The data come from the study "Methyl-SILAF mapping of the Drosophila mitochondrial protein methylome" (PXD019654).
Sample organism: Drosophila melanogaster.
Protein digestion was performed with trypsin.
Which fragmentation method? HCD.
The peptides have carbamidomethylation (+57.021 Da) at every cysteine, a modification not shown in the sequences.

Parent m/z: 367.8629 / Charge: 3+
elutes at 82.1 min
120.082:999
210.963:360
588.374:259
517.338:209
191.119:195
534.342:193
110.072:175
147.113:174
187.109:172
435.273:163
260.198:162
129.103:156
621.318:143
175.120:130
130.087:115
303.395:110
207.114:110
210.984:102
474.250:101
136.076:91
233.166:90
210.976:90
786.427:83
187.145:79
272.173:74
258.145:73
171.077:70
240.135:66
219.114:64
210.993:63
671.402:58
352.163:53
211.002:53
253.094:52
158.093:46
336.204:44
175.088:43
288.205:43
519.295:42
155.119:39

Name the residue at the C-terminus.
Arginine, R.

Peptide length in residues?
Residues: 9.

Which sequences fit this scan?
TDVDHVFLR
Confidence: confident

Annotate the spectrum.
- 175.12: y1
- 288.21: y2
- 435.27: y3
- 534.34: y4
- 671.40: y5
- 336.20: y5++
- 786.43: y6
- 158.09: y1-NH3
- 352.16: int(VDH)
- 110.07: Imm-H
- 120.08: Imm-F